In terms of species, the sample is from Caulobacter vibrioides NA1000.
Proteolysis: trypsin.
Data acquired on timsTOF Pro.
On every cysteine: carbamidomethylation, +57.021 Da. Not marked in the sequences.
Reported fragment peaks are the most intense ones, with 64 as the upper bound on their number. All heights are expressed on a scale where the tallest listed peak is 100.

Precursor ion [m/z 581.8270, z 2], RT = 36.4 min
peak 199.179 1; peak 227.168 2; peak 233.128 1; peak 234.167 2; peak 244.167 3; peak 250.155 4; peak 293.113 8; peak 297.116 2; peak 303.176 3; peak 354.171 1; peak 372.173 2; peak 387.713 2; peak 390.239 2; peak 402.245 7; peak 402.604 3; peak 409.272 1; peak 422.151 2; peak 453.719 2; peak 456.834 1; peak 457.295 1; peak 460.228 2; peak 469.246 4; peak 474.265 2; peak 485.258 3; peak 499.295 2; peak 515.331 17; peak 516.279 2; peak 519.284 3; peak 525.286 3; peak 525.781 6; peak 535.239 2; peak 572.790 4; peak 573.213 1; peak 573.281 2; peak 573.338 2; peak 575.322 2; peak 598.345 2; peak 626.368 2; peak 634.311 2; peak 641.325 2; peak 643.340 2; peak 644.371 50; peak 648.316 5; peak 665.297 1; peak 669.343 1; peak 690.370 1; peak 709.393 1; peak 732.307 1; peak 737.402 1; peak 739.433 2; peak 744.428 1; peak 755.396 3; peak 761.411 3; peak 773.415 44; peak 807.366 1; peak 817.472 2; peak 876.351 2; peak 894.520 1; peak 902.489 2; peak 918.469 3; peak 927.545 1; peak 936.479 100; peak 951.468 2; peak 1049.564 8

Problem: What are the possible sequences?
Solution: IIYEELVAGR [99%]

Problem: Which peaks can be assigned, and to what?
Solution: a_2 = 199.179 | int. YE = 293.113 | y_3 = 303.176 | b_3 = 390.239 | y_4 = 402.245 | y_8-NH3 2+ = 460.228 | y_5 = 515.331 | y_9-H2O 2+ = 516.279 | b_4 = 519.284 | y_9 2+ = 525.286 | int. IYEE = 535.239 | y_6-H2O = 626.368 | y_6 = 644.371 | b_5 = 648.316 | y_7-H2O = 755.396 | b_6 = 761.411 | y_7 = 773.415 | y_8-H2O = 918.469 | y_8 = 936.479 | y_9 = 1049.564

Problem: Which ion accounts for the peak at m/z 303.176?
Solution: m/z 303.176 corresponds to y_3, i.e. the last 3 residues (AGR), charge 1+.

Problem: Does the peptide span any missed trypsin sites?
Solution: There are none.